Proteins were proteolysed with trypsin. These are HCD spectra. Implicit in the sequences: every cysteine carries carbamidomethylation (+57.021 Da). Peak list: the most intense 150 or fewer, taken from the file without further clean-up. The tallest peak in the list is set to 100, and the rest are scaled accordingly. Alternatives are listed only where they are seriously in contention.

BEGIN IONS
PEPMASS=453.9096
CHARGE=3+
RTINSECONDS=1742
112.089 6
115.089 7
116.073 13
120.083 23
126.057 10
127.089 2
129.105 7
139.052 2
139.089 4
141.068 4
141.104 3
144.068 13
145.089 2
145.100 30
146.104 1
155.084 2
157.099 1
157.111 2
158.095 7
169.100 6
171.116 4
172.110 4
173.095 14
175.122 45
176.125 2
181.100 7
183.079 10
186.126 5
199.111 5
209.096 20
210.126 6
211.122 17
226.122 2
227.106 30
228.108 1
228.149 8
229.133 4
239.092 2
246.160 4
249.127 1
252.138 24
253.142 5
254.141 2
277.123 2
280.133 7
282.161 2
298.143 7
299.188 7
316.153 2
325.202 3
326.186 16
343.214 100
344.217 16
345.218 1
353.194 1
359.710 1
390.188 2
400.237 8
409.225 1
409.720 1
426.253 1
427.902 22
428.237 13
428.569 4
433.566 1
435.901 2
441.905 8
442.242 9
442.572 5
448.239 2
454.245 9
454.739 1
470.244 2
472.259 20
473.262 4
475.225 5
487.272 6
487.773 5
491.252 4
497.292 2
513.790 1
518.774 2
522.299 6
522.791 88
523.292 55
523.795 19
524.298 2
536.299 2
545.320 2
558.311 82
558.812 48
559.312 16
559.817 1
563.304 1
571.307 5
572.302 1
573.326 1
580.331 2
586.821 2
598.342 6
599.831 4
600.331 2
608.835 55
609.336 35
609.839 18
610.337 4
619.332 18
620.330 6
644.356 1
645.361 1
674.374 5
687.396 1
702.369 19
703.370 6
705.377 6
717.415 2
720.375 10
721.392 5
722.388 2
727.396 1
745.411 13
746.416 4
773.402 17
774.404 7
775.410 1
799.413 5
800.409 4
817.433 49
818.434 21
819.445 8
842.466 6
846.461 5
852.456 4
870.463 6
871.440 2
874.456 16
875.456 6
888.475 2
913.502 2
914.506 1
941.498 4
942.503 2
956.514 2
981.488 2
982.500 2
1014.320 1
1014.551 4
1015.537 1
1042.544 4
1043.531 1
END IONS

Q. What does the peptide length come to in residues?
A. A total of 12 residues.

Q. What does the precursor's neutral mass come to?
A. From (m/z − 1.00728) × 3 we get 1358.707 Da.

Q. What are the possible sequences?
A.
  (+42.01)-TTAARPTFEPAR, almost certain

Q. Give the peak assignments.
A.
- immonium R-NH3, 112.089
- a1, 116.073
- immonium F, 120.083
- internal PA-CO, 141.104
- b1, 144.068
- internal TA-CO, 145.100
- internal TA-CO isotope, 146.104
- internal TA-H2O, 155.084
- y1-H2O, 157.111
- y1-NH3, 158.095
- internal PA, 169.100
- internal PT-CO, 171.116
- y3++, 172.110
- internal TA, 173.095
- y1, 175.122
- y1 isotope, 176.125
- internal PT-H2O, 181.100
- internal PT, 199.111
- b2-H2O, 227.106
- b2-H2O isotope, 228.108
- y2-H2O, 228.149
- y2-NH3, 229.133
- y2, 246.160
- internal TF, 249.127
- internal FE, 277.123
- b3-H2O, 298.143
- internal AAR, 299.188
- b3, 316.153
- y3-H2O, 325.202
- y3-NH3, 326.186
- y3, 343.214
- y3 isotope, 344.217
- y3 2nd isotope, 345.218
- internal TAAR, 400.237
- y7++, 409.225
- internal ARPT, 426.253
- parent-NH3+++, 448.239
- y4-H2O, 454.245
- y4, 472.259
- y4 isotope, 473.262
- internal PTFE, 475.225
- y8++, 487.272
- y8++ isotope, 487.773
- y9-H2O++, 513.790
- y9++, 522.791
- y9++ isotope, 523.292
- y9++ 2nd isotope, 523.795
- y9++ 3rd isotope, 524.298
- y10++, 558.311
- y10++ isotope, 558.812
- y10++ 2nd isotope, 559.312
- y10++ 3rd isotope, 559.817
- y11-H2O++, 599.831
- y11-H2O++ isotope, 600.331
- y11++, 608.835
- y11++ isotope, 609.336
- y11++ 2nd isotope, 609.839
- y11++ 3rd isotope, 610.337
- y5, 619.332
- y5 isotope, 620.330
- y6-H2O, 702.369
- y6-H2O isotope, 703.370
- y6, 720.375
- y7, 817.433
- y7 isotope, 818.434
- y7 2nd isotope, 819.445
- b8-H2O, 870.463
- b8-NH3, 871.440
- b8, 888.475
- y8-NH3, 956.514

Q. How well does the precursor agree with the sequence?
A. The error is +9.3 ppm relative to the theoretical m/z of 453.9054.

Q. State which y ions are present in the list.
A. y1, y2, y3, y4, y5, y6, y7, y8, y9, y10 and y11.

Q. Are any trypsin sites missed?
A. Zero.

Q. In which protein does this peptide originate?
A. Spliceosome-associated protein CWC15 homolog (CWC15, Q9P013), residues 2 to 13.